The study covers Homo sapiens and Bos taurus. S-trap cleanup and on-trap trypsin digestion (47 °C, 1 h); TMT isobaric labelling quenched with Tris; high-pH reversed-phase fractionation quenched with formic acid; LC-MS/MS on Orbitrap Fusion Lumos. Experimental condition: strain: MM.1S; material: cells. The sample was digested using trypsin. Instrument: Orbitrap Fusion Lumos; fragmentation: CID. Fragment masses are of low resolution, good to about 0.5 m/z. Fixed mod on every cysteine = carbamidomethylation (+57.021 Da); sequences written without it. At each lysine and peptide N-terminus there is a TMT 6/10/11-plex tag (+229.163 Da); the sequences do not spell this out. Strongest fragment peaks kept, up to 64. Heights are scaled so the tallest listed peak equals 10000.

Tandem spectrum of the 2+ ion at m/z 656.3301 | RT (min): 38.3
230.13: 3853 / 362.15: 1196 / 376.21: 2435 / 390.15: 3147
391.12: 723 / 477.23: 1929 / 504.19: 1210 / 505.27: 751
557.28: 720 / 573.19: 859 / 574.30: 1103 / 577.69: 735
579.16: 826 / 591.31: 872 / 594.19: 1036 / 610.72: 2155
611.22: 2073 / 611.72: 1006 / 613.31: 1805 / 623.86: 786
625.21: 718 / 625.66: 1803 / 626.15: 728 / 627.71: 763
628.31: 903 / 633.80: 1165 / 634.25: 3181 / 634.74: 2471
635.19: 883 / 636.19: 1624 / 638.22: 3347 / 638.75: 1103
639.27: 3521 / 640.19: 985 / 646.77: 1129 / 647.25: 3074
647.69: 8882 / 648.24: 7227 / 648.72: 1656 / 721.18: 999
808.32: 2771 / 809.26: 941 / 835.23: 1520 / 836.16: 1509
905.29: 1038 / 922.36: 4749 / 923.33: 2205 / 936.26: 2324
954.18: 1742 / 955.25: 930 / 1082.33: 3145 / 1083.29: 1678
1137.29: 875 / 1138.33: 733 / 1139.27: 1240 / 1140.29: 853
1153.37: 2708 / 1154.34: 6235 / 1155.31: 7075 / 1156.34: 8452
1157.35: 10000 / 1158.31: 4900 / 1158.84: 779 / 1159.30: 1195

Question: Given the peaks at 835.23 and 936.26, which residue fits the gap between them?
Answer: A residue mass of 101.05, that of threonine (T), matches the observed gap of 101.03.

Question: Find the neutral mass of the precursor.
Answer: It comes to 1310.646 Da, via (m/z − 1.00728) × 2.

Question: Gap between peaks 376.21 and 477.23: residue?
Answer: The residue mass of threonine (T) is 101.05, which matches the gap of 101.02.

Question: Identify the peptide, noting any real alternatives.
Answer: CNCGNTK
Match probability: 99%
Alternative assignments: none found

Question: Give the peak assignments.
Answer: 362.15 a1, 376.21 y1, 390.15 b1, 391.12 b1 13C, 477.23 y2, 504.19 b2, 574.30 y3-NH3, 591.31 y3, 636.19 a3, 647.69 prec-H2O^2, 648.24 y4, 721.18 b4, 808.32 y5, 809.26 y5 13C, 835.23 b5, 922.36 y6, 923.33 y6 13C, 936.26 b6

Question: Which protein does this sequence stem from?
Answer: NF-X1-type zinc finger protein NFXL1 (NFXL1, Q6ZNB6, Homo sapiens), residues 528 to 534 (not unique: other genes encoding it, 1).

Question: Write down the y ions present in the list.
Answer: y1, y2, y3, y4, y5 and y6.